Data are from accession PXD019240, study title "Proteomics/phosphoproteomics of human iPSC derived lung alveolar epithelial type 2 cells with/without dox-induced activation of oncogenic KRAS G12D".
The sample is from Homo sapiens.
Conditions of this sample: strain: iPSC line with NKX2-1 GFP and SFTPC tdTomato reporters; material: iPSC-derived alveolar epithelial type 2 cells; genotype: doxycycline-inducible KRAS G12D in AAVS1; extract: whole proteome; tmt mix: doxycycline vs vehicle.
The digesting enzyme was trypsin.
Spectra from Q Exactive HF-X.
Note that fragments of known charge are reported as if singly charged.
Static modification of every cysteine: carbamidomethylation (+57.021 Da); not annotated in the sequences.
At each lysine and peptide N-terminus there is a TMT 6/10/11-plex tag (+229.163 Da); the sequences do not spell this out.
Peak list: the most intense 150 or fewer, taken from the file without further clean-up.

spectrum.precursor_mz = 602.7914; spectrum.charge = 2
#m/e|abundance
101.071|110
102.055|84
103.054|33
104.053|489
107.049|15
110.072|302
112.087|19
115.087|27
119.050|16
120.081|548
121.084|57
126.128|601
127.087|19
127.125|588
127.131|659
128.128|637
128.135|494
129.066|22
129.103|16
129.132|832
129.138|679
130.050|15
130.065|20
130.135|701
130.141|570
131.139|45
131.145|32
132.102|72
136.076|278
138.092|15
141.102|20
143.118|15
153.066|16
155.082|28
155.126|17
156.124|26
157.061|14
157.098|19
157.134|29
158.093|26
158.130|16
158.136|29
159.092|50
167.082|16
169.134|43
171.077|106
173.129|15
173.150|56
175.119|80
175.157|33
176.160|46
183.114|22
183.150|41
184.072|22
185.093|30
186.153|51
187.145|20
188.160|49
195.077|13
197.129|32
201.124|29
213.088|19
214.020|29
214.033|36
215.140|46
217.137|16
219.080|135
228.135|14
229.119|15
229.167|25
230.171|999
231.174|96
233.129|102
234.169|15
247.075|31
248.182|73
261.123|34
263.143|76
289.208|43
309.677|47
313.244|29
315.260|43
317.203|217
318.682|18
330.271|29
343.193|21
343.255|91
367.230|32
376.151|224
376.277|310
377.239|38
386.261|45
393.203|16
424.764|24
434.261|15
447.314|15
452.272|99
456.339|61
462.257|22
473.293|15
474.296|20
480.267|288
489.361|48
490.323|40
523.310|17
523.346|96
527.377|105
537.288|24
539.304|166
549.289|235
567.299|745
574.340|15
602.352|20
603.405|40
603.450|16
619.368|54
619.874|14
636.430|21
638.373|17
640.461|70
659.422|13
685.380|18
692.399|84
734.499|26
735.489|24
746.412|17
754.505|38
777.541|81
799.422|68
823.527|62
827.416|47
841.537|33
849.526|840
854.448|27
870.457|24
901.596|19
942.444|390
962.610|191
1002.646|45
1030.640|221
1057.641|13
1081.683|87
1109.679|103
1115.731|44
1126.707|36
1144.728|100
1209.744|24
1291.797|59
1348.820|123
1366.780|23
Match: SYSPYDML 0.98
PTMs: only the fixed ones | Formula: C52[13C]4H82N9[15N]O17S | Theoretical neutral mass: 1203.5685 Da | Precursor mass error: -0.2 ppm
Fragment assignments:
mz,ion
230.171,intact tag
129.132,tag reporter
567.299,b3
130.135,tag reporter
129.138,tag reporter
127.131,tag reporter
128.128,tag reporter
126.128,tag reporter
127.125,tag reporter
130.141,tag reporter
128.135,tag reporter
104.053,imm. M
942.444,b6
480.267,b2
136.076,imm. Y
549.289,b3-H2O
376.151,int PYD
317.203,b1
539.304,a3
452.272,a2
231.174,intact tag 13C
263.143,y2
132.102,y1
799.422,a5
827.416,b5
131.139,tag reporter
289.208,a1
131.145,tag reporter
462.257,b2-H2O